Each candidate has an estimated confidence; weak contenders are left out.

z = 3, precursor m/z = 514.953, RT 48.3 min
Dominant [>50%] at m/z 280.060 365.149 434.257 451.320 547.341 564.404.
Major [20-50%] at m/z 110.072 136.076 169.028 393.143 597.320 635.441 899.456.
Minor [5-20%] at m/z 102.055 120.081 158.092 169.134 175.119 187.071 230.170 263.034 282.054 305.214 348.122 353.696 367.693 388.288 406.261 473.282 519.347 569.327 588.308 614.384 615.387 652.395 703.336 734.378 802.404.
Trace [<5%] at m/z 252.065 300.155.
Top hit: (tmtpro)-ELPPVDDQVAR (confidence 99%)
Modifications: a TMTpro tag on the N-terminus
Theoretical neutral mass: 1541.8374 Da
Intensity explained: 30%
Backbone bonds with an ion: 8 of 10
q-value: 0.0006
Order not fixed by the main ion series: Q8-A10
Marked peaks: y1 = 175.119; y4 = 473.282; y5 = 588.308; y6 = 703.336; y7 = 802.404; y8 = 899.456; b1 = 434.257; b2 = 547.341; y1-NH3 = 158.092; a1 = 406.261; a2 = 519.347; immonium E = 102.055; tag ion = 305.214

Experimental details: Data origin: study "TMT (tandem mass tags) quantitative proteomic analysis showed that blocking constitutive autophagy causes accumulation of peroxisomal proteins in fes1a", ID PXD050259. Material from Arabidopsis thaliana was analysed. Experimental condition: material: seedlings; medium: MS solid medium. Digested with trypsin. MS instrument: Q Exactive HF | fragmentation: HCD.